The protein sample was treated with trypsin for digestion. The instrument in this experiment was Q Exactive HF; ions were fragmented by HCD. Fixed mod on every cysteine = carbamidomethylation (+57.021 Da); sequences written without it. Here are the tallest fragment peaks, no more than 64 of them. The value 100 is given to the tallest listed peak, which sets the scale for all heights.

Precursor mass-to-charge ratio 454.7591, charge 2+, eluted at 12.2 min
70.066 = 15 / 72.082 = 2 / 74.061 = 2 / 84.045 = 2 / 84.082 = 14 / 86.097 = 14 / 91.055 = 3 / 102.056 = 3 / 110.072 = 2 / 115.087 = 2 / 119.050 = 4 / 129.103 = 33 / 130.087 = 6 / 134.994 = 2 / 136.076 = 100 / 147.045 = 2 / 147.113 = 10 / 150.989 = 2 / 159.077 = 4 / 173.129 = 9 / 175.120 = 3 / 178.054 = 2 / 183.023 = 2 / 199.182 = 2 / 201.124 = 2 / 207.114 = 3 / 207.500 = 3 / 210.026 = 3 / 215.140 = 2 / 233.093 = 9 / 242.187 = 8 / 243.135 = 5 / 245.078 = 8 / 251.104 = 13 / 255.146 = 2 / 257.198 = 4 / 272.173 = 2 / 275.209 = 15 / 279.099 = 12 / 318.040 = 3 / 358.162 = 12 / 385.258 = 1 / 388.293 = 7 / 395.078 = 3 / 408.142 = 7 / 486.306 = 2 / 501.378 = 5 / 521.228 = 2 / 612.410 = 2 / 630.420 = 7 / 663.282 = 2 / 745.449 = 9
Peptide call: YDEIIKK (confidence 99%)
Modified residues: none | Elemental formula: C42H69N9O13 | Matched intensity: 76% | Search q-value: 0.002 | Termini: one end was not made by the enzyme
Peak identities:
70.066 = 15 "unknown" / 72.082 = 2 "unknown" / 74.061 = 2 "unknown" / 84.045 = 2 "immonium E-H2O" / 84.082 = 14 "immonium K-NH3" / 86.097 = 14 "immonium L/I" / 91.055 = 3 "unknown" / 102.056 = 3 "immonium E" / 110.072 = 2 "unknown" / 115.087 = 2 "unknown" / 119.050 = 4 "unknown" / 129.103 = 33 "y1-H2O" / 130.087 = 6 "y1-NH3" / 134.994 = 2 "unknown" / 136.076 = 100 "immonium Y" / 147.045 = 2 "unknown" / 147.113 = 10 "y1" / 150.989 = 2 "unknown" / 159.077 = 4 "unknown" / 173.129 = 9 "unknown" / 175.120 = 3 "unknown" / 178.054 = 2 "unknown" / 183.023 = 2 "unknown" / 199.182 = 2 "unknown" / 201.124 = 2 "unknown" / 207.114 = 3 "unknown" / 207.500 = 3 "unknown" / 210.026 = 3 "unknown" / 215.140 = 2 "int(EI-CO)" / 233.093 = 9 "unknown" / 242.187 = 8 "int(IK)" / 243.135 = 5 "int(EI)" / 245.078 = 8 "int(DE)" / 251.104 = 13 "a2" / 255.146 = 2 "unknown" / 257.198 = 4 "y2-H2O" / 272.173 = 2 "unknown" / 275.209 = 15 "y2" / 279.099 = 12 "b2" / 318.040 = 3 "unknown" / 358.162 = 12 "int(DEI)" / 385.258 = 1 "unknown" / 388.293 = 7 "y3" / 395.078 = 3 "unknown" / 408.142 = 7 "b3" / 486.306 = 2 "unknown" / 501.378 = 5 "y4" / 521.228 = 2 "b4" / 612.410 = 2 "y5-H2O" / 630.420 = 7 "y5" / 663.282 = 2 "unknown" / 745.449 = 9 "y6"